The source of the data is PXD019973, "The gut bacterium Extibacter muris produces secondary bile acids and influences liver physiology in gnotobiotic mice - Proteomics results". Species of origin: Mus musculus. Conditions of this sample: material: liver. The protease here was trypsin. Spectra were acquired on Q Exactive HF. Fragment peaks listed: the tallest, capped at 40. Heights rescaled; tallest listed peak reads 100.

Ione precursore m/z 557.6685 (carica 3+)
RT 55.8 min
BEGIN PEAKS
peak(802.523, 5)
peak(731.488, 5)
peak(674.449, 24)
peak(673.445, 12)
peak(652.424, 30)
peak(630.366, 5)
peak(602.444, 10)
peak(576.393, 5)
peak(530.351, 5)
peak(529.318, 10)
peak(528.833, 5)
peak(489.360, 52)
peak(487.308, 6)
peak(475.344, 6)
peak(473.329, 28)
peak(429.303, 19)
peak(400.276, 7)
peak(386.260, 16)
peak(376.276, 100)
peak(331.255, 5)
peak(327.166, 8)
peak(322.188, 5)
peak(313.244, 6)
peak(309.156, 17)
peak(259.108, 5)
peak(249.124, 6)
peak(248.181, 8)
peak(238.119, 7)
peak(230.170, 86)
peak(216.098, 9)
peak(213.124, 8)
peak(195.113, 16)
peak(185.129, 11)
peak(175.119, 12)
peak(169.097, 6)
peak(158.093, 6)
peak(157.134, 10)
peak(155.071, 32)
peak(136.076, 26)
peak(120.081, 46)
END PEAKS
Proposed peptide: AK[+229.1629]EFTNVYIK[+229.1629]
Estimated confidence: uncertain, 60%
Annotation:
m/z 120.081: immonium F
m/z 136.076: immonium Y
m/z 216.098: int(TN)
m/z 230.170: tag ion
m/z 249.124: int(FT)
m/z 376.276: y1
m/z 429.303: b2
m/z 487.308: int(K[+229.1629]E)
m/z 489.360: y2
m/z 530.351: a3
m/z 652.424: y3